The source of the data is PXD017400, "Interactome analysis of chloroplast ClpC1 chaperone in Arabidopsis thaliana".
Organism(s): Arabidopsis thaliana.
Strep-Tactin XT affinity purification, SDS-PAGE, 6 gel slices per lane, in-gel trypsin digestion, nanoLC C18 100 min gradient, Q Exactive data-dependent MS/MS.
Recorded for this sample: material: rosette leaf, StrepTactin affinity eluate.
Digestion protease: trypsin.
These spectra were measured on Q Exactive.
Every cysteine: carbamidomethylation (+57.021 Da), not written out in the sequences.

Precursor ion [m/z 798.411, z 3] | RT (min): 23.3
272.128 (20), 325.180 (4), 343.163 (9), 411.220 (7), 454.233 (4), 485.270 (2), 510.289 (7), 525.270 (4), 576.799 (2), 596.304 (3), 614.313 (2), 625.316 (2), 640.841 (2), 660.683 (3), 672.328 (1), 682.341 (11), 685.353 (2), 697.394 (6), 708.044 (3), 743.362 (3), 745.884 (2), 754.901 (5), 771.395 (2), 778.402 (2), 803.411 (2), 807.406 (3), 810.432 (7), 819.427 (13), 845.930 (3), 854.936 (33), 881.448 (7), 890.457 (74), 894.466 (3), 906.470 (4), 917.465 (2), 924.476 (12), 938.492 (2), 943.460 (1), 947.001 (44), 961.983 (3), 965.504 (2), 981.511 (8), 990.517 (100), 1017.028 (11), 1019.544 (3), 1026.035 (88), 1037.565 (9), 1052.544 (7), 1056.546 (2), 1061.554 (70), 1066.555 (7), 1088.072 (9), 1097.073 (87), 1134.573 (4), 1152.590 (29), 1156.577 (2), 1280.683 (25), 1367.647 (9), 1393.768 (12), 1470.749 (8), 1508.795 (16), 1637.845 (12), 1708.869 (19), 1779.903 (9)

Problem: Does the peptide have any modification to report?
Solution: None to report.

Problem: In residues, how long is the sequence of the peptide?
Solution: Peptide length = 23 residues.

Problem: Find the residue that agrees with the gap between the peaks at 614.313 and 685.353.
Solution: With a residue mass of 71.037, alanine (A) matches the gap of 71.040.

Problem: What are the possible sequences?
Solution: AEAAASLAAEDLKDINKGDVTYK
Probability correct: 99%

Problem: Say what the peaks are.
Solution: 990.517 [y18++], 1026.035 [y19++], 1097.073 [y21++], 890.457 [y16++], 1061.554 [y20++], 947.001 [y17++], 854.936 [y15++], 1152.590 [y10], 1280.683 [y11], 272.128 [b3], 1708.869 [y15], 1508.795 [y13], 819.427 [y14++], 1393.768 [y12], 1637.845 [y14], 924.476 [y8], 1017.028 [y19-H2O++], 682.341 [y6], 1779.903 [y16], 1037.565 [y9], 1088.072 [y21-H2O++], 343.163 [b4], 981.511 [y18-H2O++], 881.448 [y16-H2O++], 810.432 [y7], 411.220 [y3], 510.289 [y4], 1052.544 [y20-H2O++], 697.394 [y12++], 754.901 [y13++], 906.470 [y8-H2O], 1134.573 [y10-H2O], 454.233 [y8-NH3++], 596.304 [b7-H2O], 845.930 [y15-H2O++], 1019.544 [y9-H2O], 640.841 [y11++], 614.313 [b7], 745.884 [y13-H2O++], 576.799 [y10++], 625.316 [y5], 685.353 [b8], 938.492 [y17-NH3++]
Probable second peptide in the scan: VEDGETADTFIVSGR (2+), giving 894.466 [y8], 965.504 [y9], 1066.555 [y10], 1367.647 [y13]